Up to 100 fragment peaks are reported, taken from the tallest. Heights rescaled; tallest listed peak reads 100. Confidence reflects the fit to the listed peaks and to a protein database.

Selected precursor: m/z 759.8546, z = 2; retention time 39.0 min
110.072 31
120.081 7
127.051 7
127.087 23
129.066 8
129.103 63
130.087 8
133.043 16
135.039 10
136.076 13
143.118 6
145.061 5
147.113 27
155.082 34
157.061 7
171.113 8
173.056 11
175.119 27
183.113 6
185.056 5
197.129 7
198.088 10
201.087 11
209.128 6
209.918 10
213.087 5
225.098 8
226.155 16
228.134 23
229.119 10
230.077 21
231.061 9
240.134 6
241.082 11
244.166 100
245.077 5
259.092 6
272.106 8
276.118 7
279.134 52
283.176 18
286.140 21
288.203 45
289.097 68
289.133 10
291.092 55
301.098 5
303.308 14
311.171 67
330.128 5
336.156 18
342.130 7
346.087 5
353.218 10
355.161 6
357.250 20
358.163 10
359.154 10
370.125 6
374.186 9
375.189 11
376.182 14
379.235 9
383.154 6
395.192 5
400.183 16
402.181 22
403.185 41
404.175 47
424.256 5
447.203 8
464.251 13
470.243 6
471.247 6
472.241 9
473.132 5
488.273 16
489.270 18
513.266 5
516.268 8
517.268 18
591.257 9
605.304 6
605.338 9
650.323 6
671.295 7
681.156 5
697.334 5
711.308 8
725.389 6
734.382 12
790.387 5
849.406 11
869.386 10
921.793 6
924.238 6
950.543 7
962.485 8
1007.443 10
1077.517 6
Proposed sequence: GDLNIHSASC[Carbamidomethyl]KGPY (prob. 90%)
Molecular formula: C64H99N19O22S
Error: +0.9 ppm
Source protein: Chitinase-like protein 3 (Chil3, O35744)
Residues: 385-398
Species: Mus musculus
Measured neutral mass: 1517.695 Da
Stretches of unproven order: G1-D2, S7-A8, S9-C10, P13-Y14
Annotation: immonium H (110.07), immonium C(cam) (133.04), immonium Y (136.08), a2 (145.06), b2 (173.06), y2 (279.13), b3 (286.14), y3 (336.16), b4-NH3 (383.15), b4 (400.18), y4 (464.25), b5 (513.27), b6 (650.32), y6 (711.31), b8-H2O (790.39), y8 (869.39)

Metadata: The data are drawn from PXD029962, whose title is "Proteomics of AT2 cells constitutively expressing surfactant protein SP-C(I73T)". Source species: Mus musculus. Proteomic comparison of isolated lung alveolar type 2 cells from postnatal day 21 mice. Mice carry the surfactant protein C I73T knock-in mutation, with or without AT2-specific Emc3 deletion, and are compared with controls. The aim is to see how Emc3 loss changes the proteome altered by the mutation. Experimental condition: strain: C57BL/6J; material: isolated lung alveolar type 2 cells; genotype: wild type (WT/CreERT). For digestion, trypsin was used. The mass spectrometer used was Q Exactive HF, with HCD as the fragmentation method.